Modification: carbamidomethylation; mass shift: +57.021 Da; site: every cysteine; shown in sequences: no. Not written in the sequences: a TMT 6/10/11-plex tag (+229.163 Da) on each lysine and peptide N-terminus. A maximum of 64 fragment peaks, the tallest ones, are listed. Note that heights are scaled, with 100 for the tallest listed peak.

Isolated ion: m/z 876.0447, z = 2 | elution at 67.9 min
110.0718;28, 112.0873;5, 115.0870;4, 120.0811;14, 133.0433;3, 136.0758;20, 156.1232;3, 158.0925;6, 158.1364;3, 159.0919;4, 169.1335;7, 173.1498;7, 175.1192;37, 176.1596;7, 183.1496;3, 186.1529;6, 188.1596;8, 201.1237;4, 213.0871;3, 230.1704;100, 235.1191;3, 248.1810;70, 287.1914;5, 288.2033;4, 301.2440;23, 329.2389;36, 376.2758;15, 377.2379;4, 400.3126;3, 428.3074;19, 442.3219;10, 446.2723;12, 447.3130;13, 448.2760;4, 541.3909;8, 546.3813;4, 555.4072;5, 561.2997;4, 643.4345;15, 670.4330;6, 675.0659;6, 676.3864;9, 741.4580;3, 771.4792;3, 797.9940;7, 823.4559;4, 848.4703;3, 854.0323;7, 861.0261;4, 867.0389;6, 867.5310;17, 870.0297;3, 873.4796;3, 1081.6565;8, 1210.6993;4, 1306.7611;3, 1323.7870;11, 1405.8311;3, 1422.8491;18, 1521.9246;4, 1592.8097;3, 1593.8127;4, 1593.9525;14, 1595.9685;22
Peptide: VVLETLTSFKR (prob. 0.99)
Matched intensity: 47%; Backbone bonds with an ion: 7 of 10; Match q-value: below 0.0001; Species: Synechococcus elongatus; Residues whose order the peaks leave open: T7-K10
Labelled peaks:
- 230.17: cleaved tag
- 175.12: y1
- 329.24: b1
- 301.24: a1
- 428.31: b2
- 1422.85: y10
- 867.53: y5
- 120.08: imm F
- 1323.79: y9
- 541.39: b3
- 1081.66: y7
- 867.04: prec-H2O 2+
- 158.09: y1-NH3
- 670.43: b4
- 112.09: imm R-NH3
- 1210.70: y8
- 1306.76: y9-NH3
- 1405.83: y10-NH3
- 400.31: a2
- 771.48: b5

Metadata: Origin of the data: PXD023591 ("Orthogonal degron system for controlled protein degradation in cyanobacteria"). The sample was taken from Synechococcus elongatus PCC 7942 = FACHB-805. Acetone precipitation, TFE-assisted reduction/alkylation, trypsin/LysC digestion, C18 StageTip cleanup, TMT labelling and pooling; nanoLC C18 125-min gradient on Q Exactive HF-X, top-15 HCD DDA. Conditions of this sample: strain: PCC 7942; method: TMT labelling, nanoLC-MS/MS Q Exactive HF-X, HCD DDA; mixed conditions: uninduced, 2 h induced, 4 h induced degron system (3 replicates each). Proteolysis: trypsin.